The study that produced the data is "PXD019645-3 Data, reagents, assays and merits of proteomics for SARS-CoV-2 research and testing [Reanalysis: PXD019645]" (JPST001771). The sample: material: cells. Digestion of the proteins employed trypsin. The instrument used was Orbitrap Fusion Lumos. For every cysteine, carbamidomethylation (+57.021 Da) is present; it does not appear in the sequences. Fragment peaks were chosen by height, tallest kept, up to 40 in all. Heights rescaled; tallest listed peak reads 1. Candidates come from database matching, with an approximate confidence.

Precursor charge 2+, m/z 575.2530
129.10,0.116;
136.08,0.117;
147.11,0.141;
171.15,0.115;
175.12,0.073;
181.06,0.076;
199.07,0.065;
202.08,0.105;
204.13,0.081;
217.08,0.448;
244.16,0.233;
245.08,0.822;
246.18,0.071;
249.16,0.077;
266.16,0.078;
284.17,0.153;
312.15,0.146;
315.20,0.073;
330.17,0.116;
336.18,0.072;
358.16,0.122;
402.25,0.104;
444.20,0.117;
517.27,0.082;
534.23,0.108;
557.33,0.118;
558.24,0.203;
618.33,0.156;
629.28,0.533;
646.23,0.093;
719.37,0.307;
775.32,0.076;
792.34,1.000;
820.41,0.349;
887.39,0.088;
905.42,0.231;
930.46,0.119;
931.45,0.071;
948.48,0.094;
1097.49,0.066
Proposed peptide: DEIYANCHK (almost certain)
Modifications: only the fixed ones
Calculated monoisotopic mass: 1148.4921 Da
Mass error: -0.5 ppm
Share of listed intensity explained: 59%
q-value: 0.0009
Neutral mass: 1148.491 Da
Stretches of unproven order: D1-E2
Marked peaks:
m/z 792.34: y6
m/z 245.08: b2
m/z 629.28: y5
m/z 217.08: a2
m/z 905.42: y7
m/z 558.24: y4
m/z 284.17: y2
m/z 147.11: y1
m/z 358.16: b3
m/z 136.08: Y immonium
m/z 444.20: y3
m/z 330.17: a3
m/z 129.10: y1-H2O
m/z 266.16: y2-H2O
m/z 775.32: y6-NH3